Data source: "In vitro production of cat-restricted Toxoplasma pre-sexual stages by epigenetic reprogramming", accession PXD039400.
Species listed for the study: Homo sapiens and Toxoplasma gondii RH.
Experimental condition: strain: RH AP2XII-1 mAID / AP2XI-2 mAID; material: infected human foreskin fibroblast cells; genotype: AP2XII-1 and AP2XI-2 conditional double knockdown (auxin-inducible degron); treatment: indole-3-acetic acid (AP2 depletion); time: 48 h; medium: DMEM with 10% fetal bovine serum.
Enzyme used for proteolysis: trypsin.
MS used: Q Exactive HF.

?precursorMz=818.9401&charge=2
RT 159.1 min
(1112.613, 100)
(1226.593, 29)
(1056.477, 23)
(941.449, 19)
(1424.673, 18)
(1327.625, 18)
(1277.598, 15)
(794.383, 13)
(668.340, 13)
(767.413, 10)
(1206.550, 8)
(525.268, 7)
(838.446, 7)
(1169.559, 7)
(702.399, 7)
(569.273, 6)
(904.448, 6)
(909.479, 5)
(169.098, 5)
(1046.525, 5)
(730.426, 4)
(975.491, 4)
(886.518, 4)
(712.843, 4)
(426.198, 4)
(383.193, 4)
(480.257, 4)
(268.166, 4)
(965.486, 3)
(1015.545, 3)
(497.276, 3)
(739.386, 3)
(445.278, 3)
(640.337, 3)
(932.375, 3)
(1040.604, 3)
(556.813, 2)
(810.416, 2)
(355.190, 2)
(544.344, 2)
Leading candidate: GAEPAVPEGVWVVAAGK, very likely, 90%
Elemental formula: C75H117N19O22
Precursor error: +2.2 ppm
Share of listed intensity explained: 41%
Bonds covered: 6 of 16
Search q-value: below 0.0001
From protein: Thioesterase domain-containing protein (BN1205_033085, V4Z9H0)
Observed mass: 1635.866 Da
Order taken from the database: G1-A5, P7-E8, G9-V10, V13-K17
Fragment matches:
1112.61,y11
668.34,internal-PEGVWV
525.27,b6
569.27,internal-PEGVW
730.43,y7
886.52,y9
426.20,b5
383.19,internal-VPEG
268.17,internal-PAV
497.28,a6
445.28,y5
556.81,y11 2+
544.34,y6